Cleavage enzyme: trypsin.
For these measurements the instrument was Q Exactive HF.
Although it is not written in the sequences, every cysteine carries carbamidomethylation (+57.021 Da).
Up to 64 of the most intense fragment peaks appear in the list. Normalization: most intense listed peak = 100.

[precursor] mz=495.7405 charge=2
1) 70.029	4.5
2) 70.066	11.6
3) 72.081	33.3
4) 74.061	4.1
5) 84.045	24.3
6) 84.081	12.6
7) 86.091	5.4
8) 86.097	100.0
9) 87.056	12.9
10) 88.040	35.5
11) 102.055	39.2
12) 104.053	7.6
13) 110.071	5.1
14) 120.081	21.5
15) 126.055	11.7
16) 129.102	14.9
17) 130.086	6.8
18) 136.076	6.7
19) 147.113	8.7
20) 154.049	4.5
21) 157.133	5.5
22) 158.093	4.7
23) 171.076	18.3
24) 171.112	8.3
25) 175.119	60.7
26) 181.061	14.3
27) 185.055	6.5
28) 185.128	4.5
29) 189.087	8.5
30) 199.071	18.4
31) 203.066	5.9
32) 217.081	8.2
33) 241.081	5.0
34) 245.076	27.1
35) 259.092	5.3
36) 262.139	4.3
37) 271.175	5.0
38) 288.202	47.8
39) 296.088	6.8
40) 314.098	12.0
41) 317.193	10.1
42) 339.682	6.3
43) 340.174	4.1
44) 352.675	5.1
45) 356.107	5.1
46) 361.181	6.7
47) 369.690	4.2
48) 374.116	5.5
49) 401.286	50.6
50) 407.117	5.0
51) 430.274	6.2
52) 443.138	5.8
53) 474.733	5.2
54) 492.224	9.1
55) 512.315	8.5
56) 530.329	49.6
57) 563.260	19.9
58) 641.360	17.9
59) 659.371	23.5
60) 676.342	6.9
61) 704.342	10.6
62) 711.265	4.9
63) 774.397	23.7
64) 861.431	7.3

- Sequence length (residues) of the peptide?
  8 amino acid residues.

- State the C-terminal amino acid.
  Arginine, i.e. R.

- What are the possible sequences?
  #1 ESDEELLR: secure

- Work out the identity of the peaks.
  y1 +R 175.119
y2 +L 288.202
y3 +L 401.286
y4 +E 530.329
y5 +E 659.371
y6 +D 774.397
y7 +S 861.431
b2 +ES 217.081
y1-NH3 158.093
y2-NH3 271.175
y4-H2O 512.315
y5-H2O 641.360
b2-H2O 199.071
b3-H2O 314.098
b4-H2O 443.138
a1 102.055
a2 189.087
int(SD-H2O) 185.055
int(SD) 203.066
int(EE-H2O) 241.081
int(DE) 245.076
int(EE) 259.092
int(DEE-H2O) 356.107
int(DEE) 374.116
Imm-E-H2O 84.045
Imm-L/I 86.097
Imm-D 88.040
Probably mixed in: EHNDTNVLAMGER/3 at m/z 495.90, with y3 361.181, y4 492.224, y5 563.260, y6 676.342, b6 711.265